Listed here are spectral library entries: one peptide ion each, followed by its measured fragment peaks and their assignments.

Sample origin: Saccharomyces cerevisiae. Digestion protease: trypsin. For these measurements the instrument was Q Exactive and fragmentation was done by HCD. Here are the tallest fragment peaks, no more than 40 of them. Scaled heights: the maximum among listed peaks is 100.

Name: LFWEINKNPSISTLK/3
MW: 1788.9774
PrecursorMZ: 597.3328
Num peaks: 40
129.066 28
129.102 52 y1-H2O
130.086 17 y1-NH3
136.076 12
147.113 28 y1
159.091 62 immonium W
169.133 24
183.149 13
197.128 27
211.144 11
212.103 16 NP internal
221.128 16
226.118 13
233.164 100 a2
240.097 26
260.196 12 y2
261.159 25 b2
296.196 22
316.128 34 WE internal
334.153 11 FW internal
373.225 18 y7 2+
448.276 21 y4
561.362 12 y5
569.321 16
592.640 11
595.366 13
618.856 21
643.355 19
648.392 16 y6
668.390 23
672.379 16 y12 2+
745.444 69 y7
756.907 13
757.407 17
765.419 30 y13 2+
766.447 36
859.488 24 y8
1024.551 15
1101.627 13 y10
1137.637 14
Estimated confidence: very high

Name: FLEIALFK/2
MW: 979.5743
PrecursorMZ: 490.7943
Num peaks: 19
72.081 4
86.097 53 immonium L/I
120.081 100 immonium F
130.086 4 y1-NH3
147.112 12 y1
185.164 7
213.159 24
233.164 52 a2
261.159 18 b2
279.169 14
294.179 12 y2
314.169 6 EIA internal
407.266 6 y3
427.252 4 LEIA internal
434.168 6
478.300 6 y4
591.382 5 y5
720.429 27 y6
833.510 5 y7
Estimated confidence: very high

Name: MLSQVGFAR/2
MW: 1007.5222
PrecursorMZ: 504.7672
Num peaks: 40
70.066 24
72.081 39 immonium V
73.047 7
84.045 17 immonium Q-NH3
84.081 55
86.097 100 immonium L/I
88.040 7
101.071 20 immonium Q
104.053 19 immonium M
110.071 21
120.081 78 immonium F
129.102 95
130.086 7
136.075 17
141.102 19
147.113 16
149.044 7
159.091 7
167.055 34
168.055 14
172.115 15
175.118 31 y1
201.124 13 LS internal
210.025 42
217.136 60 a2
231.148 14
233.164 16
245.131 13 b2
256.939 7
299.060 39
301.059 17
415.036 8
417.033 13
418.993 24
450.245 22 y4
486.272 7
522.265 16
549.314 7 y5
677.370 7 y6
764.404 39 y7
Estimated confidence: very high

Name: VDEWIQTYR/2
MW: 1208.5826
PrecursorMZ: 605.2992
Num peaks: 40
84.045 16 immonium E-H2O
84.081 19
86.097 100 immonium L/I
87.056 8
89.060 33
101.071 23 immonium Q
102.055 16 immonium E
110.071 22
120.081 25
129.102 40
130.064 9
133.085 18
136.075 22 immonium Y
159.091 41 immonium W
169.097 16
175.118 36 y1
186.123 8
187.107 41 a2
215.102 83 b2
245.076 16 DE internal
272.175 8
278.217 7
288.133 7
311.125 9
338.180 9 y2
344.144 48 b3
374.180 8
431.154 9 DEW internal
439.231 27 y3
484.218 15
549.270 8
550.267 19
567.287 95 y4
680.369 93 y5
805.445 9
866.451 69 y6
919.539 6
977.489 6 y7-H2O
995.492 35 y7
1110.518 41 y8
Estimated confidence: very high